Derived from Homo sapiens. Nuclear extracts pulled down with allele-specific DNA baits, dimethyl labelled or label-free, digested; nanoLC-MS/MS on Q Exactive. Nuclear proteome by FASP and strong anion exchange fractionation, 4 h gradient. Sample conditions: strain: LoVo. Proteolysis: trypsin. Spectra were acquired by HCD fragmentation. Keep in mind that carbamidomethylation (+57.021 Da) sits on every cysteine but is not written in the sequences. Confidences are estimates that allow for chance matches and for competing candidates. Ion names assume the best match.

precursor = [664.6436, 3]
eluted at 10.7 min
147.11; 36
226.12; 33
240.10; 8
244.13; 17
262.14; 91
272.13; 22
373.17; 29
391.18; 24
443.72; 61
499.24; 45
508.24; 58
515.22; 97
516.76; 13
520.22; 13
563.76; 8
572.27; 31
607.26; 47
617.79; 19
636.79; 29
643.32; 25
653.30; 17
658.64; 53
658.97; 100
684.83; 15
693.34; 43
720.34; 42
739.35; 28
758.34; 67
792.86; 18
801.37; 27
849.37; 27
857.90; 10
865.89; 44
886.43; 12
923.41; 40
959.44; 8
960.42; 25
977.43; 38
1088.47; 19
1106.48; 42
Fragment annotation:
658.97: precursor-NH3^3
515.22: b5
262.14: y2
758.34: b7
443.72: b8^2
508.24: b9^2
658.64: precursor-H2O^3
607.26: y5
499.24: b9-H2O^2
865.89: b15^2
693.34: b12^2
720.34: y6
1106.48: y9
923.41: b16^2
977.43: y8
147.11: y1
572.27: b10^2
373.17: y3-H2O
636.79: b11^2
739.35: y12^2
801.37: b14^2
643.32: b6
960.42: y8-NH3
391.18: y3
272.13: b2
617.79: y10^2
1088.47: y9-H2O
792.86: b14-NH3^2
244.13: y2-H2O
684.83: b12-NH3^2
520.22: y4
886.43: b8
959.44: y8-H2O
563.76: b10-NH3^2
Ranking:
  RDAGDKDKEQELSEEDK: 99%
Formula: C79H130N24O36 | Calculated mass: 1990.9080 Da | Error: +0.5 ppm | Source protein: 26S proteasome non-ATPase regulatory subunit 2 (PSMD2, Q13200) | Species: Homo sapiens | Residues the ladder does not order: R1-D2, A3-D5